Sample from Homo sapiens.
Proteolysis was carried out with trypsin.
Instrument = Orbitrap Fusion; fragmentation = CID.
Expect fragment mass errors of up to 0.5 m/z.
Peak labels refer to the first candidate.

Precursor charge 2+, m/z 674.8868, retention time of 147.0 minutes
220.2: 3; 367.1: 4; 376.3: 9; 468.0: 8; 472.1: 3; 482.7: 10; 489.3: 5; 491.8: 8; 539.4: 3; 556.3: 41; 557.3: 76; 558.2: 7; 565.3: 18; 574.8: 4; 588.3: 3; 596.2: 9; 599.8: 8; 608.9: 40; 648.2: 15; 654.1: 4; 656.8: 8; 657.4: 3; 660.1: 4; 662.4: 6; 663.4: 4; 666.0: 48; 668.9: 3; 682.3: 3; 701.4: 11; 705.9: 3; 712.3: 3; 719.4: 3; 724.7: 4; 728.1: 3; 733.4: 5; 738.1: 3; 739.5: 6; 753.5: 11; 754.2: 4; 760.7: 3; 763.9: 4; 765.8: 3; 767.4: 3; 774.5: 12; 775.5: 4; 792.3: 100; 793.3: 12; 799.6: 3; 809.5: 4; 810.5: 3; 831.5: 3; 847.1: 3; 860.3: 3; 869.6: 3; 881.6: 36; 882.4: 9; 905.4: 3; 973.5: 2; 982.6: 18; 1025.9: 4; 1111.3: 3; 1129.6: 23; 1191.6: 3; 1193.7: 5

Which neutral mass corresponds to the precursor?
1347.759 Da, where the mass equals 2 times (m/z − 1.00728).

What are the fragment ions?
220.2 = y2 +SN, 367.1 = y3 +F, 468.0 = y4 +T, 596.2 = y5 +Q, 792.3 = y7 +PV, 905.4 = y8 +I, 557.3 = b3 +[TMT6plex]-ITI, 753.5 = b5 +PV, 881.6 = b6 +Q, 982.6 = b7 +T, 1129.6 = b8 +F, 539.4 = b3-H2O, 666.0 = precursor-H2O(2+), 558.2 = b3 M+1, 793.3 = y7 M+1

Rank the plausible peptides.
[TMT6plex]-ITIPVQTFSN
Conf.: secure